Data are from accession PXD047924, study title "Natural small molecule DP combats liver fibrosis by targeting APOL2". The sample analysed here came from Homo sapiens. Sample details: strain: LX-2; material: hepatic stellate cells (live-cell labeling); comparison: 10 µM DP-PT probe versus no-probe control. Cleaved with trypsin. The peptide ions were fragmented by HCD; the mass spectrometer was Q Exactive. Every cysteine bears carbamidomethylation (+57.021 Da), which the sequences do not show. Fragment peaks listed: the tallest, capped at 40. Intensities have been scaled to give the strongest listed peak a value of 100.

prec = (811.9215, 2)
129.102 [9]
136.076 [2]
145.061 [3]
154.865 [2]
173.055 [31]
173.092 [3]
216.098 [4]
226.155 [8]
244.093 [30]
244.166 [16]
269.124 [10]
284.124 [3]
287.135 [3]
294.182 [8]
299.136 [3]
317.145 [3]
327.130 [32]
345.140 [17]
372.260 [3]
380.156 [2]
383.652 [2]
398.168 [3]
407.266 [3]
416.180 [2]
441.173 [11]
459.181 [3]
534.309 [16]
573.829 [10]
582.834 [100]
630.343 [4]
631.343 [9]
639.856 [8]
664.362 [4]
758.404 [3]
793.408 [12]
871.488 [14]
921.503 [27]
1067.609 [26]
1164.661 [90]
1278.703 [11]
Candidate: [Carbamyl]-EATNPPVIQEEKPK
ID confidence: highly likely
Modifications: carbamylation on the N-terminus; Error: -1.7 ppm; Cleavages seen: 10 of 13; Species: Homo sapiens
Assigned peaks:
y1-18: 129.10
a1: 145.06
b1: 173.06
int. AT: 173.09
a2: 216.10
y2-18: 226.16
b2: 244.09
y2: 244.17
int. ATN-18: 269.12
int. ATN: 287.14
int. PPV: 294.18
a3: 317.15
b3-18: 327.13
b3: 345.14
y3: 372.26
int. PPVI: 407.27
b4-18: 441.17
b4: 459.18
y9^2: 534.31
y10-18^2: 573.83
y10^2: 582.83
y5: 630.34
y11-17^2: 631.34
y11^2: 639.86
int. PPVIQE: 664.36
y6: 758.40
y7: 871.49
y9: 1067.61
y10: 1164.66
y11: 1278.70